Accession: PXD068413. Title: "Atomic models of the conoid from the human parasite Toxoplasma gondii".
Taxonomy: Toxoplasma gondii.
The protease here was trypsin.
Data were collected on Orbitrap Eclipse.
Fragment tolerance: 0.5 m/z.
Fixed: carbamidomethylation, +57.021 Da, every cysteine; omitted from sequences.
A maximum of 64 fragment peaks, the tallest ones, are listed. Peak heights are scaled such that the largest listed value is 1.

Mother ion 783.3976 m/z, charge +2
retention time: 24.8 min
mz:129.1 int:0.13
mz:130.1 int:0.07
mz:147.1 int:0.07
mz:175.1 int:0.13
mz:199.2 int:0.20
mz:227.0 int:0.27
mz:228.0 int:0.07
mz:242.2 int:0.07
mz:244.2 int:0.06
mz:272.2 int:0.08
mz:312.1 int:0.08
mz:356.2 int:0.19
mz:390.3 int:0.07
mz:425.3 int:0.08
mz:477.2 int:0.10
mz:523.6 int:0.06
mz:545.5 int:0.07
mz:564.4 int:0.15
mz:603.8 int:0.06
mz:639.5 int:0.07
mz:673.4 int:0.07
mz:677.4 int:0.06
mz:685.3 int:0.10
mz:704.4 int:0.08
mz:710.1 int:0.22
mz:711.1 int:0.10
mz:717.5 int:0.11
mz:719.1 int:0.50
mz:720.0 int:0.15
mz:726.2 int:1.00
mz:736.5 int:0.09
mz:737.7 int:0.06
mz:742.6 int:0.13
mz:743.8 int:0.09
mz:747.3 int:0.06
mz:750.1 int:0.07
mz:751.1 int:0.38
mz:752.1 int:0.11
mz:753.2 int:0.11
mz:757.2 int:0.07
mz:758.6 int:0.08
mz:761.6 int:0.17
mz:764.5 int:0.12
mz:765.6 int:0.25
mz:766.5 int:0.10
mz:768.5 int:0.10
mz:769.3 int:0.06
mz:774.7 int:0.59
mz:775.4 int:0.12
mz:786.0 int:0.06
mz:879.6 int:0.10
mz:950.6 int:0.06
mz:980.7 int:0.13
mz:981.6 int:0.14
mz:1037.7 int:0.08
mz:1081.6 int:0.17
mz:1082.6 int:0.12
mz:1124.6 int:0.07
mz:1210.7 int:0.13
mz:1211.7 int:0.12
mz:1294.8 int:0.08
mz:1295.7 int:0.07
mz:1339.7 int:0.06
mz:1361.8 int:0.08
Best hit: DRGLSSTLSATSQSR, 99%
Modified residues: none | Calculated mass: 1564.7805 Da | Mass error: +0.1 ppm | Share of listed intensity explained: 31% | Backbone bonds with an ion: 10 of 14 | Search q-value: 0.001 | From protein: Uncharacterized protein (TGME49_255160, S8F0C2) | Position in protein: 232-246 | Stretches of unproven order: G3-L4, S9-T11, Q13-S14
Ions assigned:
175.1 → y1
272.2 → b2
312.1 → b3-NH3
390.3 → y3
477.2 → y4
545.5 → b11++
717.5 → b7
726.2 → y14++
736.5 → y7
774.7 → precursor-H2O++
950.6 → y9
1037.7 → y10
1124.6 → y11
1294.8 → y13
1295.7 → y13 M+1